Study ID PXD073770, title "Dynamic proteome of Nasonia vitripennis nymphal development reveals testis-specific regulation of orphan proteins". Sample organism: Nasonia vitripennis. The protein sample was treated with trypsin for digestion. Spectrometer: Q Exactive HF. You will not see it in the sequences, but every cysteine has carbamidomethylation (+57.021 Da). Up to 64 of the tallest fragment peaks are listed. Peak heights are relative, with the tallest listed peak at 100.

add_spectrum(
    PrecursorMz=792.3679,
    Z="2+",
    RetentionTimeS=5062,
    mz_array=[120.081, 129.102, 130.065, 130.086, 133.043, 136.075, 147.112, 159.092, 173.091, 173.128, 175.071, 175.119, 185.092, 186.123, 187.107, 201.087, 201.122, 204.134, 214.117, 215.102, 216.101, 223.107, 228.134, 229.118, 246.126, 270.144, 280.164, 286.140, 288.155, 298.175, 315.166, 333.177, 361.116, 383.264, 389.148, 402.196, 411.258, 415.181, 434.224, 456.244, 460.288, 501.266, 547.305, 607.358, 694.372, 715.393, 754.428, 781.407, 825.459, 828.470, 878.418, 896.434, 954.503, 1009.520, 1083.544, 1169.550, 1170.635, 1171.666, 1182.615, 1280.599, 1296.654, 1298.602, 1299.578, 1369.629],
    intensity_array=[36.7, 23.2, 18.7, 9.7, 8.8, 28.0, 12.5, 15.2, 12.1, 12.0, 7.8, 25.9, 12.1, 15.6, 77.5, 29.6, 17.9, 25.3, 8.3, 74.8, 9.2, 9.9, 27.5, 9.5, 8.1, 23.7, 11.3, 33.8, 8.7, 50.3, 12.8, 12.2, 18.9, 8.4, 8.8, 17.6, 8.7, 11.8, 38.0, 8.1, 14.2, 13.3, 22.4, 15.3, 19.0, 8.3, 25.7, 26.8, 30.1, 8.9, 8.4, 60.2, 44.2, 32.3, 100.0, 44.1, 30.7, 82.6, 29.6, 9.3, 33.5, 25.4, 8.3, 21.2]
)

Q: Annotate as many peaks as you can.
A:
120.081,imm F
129.102,y(1)-H2O+
130.086,y(1)-NH3+
133.043,imm C(cam)
147.112,y(1)+
173.091,int. AE-CO
186.123,y(2)-H2O+
187.107,a(2)+
201.087,int. AE
201.122,int. LD-CO
204.134,y(2)+
215.102,b(2)+
229.118,int. LD
286.140,b(3)+
315.166,y(3)-H2O+
333.177,y(3)+
361.116,int. AEC
389.148,int. CLD
415.181,b(4)+
434.224,y(4)+
547.305,y(5)+
694.372,y(6)+
781.407,y(7)+
878.418,y(8)-H2O+
896.434,y(8)+
1009.520,y(9)+
1169.550,y(10)+
1298.602,y(11)+
1369.629,y(12)+

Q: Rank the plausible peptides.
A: DVAECLDSFLTEGK - 0.99

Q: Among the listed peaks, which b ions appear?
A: b2, b3 and b4.